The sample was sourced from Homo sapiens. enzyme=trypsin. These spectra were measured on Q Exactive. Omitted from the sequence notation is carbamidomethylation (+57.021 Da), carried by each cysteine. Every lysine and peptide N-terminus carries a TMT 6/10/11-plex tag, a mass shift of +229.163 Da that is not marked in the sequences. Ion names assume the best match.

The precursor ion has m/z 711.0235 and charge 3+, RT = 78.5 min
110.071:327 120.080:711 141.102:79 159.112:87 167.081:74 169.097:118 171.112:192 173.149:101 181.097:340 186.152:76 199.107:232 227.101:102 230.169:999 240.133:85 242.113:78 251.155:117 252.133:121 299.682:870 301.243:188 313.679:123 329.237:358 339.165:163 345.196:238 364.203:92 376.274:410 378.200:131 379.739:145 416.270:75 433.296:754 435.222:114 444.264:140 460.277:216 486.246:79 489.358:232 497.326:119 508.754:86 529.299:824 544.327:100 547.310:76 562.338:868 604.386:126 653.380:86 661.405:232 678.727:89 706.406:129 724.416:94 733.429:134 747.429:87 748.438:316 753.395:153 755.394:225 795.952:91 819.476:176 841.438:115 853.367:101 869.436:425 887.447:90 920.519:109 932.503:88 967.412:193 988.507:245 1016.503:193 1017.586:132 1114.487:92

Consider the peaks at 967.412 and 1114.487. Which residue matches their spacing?
The peaks are 147.075 apart, matching phenylalanine (F) with residue mass 147.068.

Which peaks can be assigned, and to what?
y1 = 376.274, y2 = 433.296, y3 = 562.338, y4 = 661.405, y5 = 748.438, y6 = 819.476, y7 = 920.519, b1 = 329.237, b2 = 460.277, b5 = 853.367, b6 = 967.412, b7 = 1114.487, y2-NH3 = 416.270, y3-H2O = 544.327, b3-H3PO4 = 529.299, b5-H3PO4 = 755.394, b6-H3PO4 = 869.436, b7-H3PO4 = 1016.503, a1 = 301.243, internal PT-CO = 171.112, internal PT-H2O = 181.097, internal PT = 199.107, internal PE = 227.101, imm F = 120.080, intact tag = 230.169

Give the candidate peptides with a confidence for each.
  VMS[Phospho]PENFPTASVEGK - 99%

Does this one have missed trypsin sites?
No missed sites.

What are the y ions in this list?
y1, y2, y3, y4, y5, y6 and y7.

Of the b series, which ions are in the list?
b1, b2, b5, b6 and b7.

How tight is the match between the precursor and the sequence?
Theoretical m/z = 711.0231, thus error = +0.6 ppm.